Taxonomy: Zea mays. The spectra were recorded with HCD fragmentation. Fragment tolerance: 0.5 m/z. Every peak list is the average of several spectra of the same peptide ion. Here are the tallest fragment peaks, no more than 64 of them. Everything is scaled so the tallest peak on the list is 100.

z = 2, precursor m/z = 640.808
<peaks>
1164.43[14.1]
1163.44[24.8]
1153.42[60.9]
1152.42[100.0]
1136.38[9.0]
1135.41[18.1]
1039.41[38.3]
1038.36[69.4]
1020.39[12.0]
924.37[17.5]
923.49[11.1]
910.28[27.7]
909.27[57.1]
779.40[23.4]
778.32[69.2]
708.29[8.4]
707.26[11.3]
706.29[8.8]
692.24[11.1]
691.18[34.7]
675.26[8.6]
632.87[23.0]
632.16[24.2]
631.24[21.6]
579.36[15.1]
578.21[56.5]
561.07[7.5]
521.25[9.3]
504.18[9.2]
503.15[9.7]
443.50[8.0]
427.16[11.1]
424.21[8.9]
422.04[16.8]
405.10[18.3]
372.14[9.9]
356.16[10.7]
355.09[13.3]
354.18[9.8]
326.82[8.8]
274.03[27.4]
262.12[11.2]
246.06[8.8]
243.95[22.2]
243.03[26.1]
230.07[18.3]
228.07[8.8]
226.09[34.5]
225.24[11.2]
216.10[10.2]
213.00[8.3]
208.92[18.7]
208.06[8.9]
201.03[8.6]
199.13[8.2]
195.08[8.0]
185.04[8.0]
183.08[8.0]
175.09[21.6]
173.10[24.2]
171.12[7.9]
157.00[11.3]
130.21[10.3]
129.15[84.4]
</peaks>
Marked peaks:
175.09: y1 +R
262.12: y2 +S
422.04: y3 +C[Carbamidomethyl]
521.25: y4 +V
578.21: y5 +G
691.18: y6 +L
778.32: y7 +S
909.27: y8 +M
1038.36: y9 +E
1152.42: y10 +N
243.03: b2 +KN
372.14: b3 +E
503.15: b4 +M
157.00: y1-H2O
405.10: y3-NH3
561.07: y5-NH3
1020.39: y9-H2O
1135.41: y10-NH3
226.09: b2-NH3
355.09: b3-NH3
675.26: a6
579.36: y5 isotope
692.24: y6 isotope
779.40: y7 isotope
910.28: y8 isotope
1039.41: y9 isotope
1136.38: y10-NH3 isotope
1153.42: y10 isotope
Possible identities:
#1 KNEMSLGVC[Carbamidomethyl]SR 99%
Modifications: carbamidomethylation on C9
Molecular formula: C50H89N17O18S2